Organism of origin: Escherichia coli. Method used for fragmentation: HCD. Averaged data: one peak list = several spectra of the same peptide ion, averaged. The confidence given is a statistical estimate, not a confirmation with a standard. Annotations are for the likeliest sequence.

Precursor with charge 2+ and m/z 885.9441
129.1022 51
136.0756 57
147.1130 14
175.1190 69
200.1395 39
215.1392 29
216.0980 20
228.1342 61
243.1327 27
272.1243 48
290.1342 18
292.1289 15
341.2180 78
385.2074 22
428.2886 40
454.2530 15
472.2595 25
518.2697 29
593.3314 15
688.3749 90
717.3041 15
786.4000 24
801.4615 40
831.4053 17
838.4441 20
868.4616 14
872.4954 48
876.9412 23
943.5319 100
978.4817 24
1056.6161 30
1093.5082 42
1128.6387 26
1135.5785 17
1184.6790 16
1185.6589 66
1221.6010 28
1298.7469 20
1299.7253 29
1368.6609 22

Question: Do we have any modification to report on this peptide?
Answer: Modifications to report: none.

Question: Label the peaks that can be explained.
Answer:
175.1190	y1
272.1243	b3-H2O
290.1342	b3
385.2074	b4-H2O
454.2530	y4
831.4053	y7
876.9412	precursor-H2O^2
978.4817	y8
1093.5082	y9
1221.6010	y10
1368.6609	y11

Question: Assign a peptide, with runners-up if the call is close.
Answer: STTLFKDFTFEAAHR, confident

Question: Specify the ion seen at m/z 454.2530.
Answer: That's y4 at m/z 454.2530, in other words the last 4 residues (AAHR), charge 1+.

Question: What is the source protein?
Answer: 6-carboxy-5,6,7,8-tetrahydropterin synthase (queD, P65870), residues 3 to 17.

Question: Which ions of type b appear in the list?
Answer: b3.